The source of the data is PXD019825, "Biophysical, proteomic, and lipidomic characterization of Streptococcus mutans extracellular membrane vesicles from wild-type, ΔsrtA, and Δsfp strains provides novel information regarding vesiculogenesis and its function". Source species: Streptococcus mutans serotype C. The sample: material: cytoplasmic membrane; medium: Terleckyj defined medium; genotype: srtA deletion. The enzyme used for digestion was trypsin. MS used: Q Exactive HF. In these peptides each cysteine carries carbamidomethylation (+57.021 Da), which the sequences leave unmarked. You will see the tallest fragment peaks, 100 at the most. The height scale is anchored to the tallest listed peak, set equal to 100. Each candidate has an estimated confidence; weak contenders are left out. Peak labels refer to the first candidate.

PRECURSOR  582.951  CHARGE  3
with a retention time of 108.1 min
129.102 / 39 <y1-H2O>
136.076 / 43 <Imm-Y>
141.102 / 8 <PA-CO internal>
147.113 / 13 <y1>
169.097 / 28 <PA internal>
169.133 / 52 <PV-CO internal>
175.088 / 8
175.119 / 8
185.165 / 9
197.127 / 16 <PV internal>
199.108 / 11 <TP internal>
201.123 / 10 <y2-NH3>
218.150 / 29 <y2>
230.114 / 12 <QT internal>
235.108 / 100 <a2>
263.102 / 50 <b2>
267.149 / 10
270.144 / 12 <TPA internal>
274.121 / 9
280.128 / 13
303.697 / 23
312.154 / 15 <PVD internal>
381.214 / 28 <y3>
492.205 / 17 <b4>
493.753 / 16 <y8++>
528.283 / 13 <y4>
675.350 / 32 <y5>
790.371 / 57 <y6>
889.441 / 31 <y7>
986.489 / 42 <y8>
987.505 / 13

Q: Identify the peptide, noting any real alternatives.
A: DFQTPATPVDFFYAK 99%

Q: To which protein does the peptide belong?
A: Phenylalanine--tRNA ligase beta subunit (pheT, A0AAX1K3I1), residues 611 to 625.